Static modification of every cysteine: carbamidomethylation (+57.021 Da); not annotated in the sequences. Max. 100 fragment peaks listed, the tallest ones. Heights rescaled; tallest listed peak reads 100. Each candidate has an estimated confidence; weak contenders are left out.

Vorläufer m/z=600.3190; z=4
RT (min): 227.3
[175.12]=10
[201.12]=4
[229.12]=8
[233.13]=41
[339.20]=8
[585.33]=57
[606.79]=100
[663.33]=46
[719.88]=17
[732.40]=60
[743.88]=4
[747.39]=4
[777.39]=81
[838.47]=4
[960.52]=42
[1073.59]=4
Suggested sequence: RLVTDFIDLLGSRDYSQLMR (confidence 90%)
Chemical formula: C105H172N30O32S; Matched intensity: 88%; Taxon: Pseudomonas putida; Precursor neutral mass: 2397.247 Da
Matched peaks: 606.79 y10++; 777.39 y13++; 732.40 b6; 585.33 b5; 663.33 y11++; 960.52 b8; 719.88 y12++; 175.12 y1; 229.12 internal ID; 1073.59 b9; 201.12 internal VT

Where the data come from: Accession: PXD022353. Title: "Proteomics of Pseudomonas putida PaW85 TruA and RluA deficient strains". Sample: Pseudomonas putida KT2440. Conditions of this sample: strain: PaW85 (KT2440 isogenic); material: whole cells; genotype: truA deletion; medium: M9 glucose + casamino acids; time: mid-log phase. Proteolysis was carried out with trypsin. Analysis was carried out on LTQ Orbitrap XL.